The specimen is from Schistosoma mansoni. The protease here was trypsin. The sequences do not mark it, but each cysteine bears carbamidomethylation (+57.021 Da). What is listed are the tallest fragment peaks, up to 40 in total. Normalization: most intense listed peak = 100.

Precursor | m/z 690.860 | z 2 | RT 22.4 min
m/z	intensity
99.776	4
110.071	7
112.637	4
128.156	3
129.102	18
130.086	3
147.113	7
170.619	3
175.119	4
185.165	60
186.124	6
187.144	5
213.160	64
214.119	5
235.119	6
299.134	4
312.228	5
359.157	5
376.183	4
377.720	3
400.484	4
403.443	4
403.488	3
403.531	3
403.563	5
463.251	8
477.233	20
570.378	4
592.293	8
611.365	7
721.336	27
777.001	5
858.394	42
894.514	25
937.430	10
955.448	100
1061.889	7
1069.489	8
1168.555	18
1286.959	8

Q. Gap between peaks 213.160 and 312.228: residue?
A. The gap amounts to 99.068; the matching residue is valine (V) at residue mass 99.068.

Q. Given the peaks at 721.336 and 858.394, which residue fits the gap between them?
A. The interval measures 137.058 and matches histidine (H), residue mass 137.059.

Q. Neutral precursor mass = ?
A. 1379.705 Da, calculated as (m/z − 1.00728) × 2.

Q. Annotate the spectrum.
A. 147.113: y1, 463.251: y4, 592.293: y5, 721.336: y6, 858.394: y7, 955.448: y8, 1069.489: y9, 1168.555: y10, 213.160: b2, 312.228: b3, 129.102: y1-H2O, 130.086: y1-NH3, 937.430: y8-H2O, 185.165: a2, 186.124: VN-CO internal, 214.119: VN internal, 235.119: PH internal, 110.071: Imm-H

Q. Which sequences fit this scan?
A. LVVNPHEENTTK
Conf.: 99%
Lower-ranked matches: none found